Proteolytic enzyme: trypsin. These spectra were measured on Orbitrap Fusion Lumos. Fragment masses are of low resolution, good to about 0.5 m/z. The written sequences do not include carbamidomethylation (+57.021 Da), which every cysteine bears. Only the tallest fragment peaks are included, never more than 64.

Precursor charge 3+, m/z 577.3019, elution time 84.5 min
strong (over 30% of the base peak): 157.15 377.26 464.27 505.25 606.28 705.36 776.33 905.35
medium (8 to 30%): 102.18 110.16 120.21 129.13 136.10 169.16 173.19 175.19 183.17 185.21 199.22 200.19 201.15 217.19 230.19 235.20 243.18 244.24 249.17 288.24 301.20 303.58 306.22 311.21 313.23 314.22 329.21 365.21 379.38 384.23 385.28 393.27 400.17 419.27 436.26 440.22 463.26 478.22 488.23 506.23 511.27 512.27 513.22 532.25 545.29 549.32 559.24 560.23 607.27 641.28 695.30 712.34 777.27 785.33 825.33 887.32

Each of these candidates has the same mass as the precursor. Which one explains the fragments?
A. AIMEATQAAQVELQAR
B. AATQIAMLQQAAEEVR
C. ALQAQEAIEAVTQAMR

Answer: C, ALQAQEAIEAVTQAMR. Matched b and y ions by option: 4 for A, 3 for B and 17 for C.

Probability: 0.99
Peak annotations: 157.15 a2 or y1-H2O, 175.19 y1, 185.21 b2, 306.22 y2, 313.23 b3, 377.26 y3, 384.23 b4, 488.23 y4-NH3, 505.25 y4, 506.23 y4 iso1, 513.22 b10++, 545.29 y10++, 606.28 y5, 607.27 y5 iso1, 641.28 b6, 695.30 b7-NH3, 705.36 y6, 712.34 b7, 776.33 y7, 777.27 y7 iso1, 825.33 b8, 905.35 y8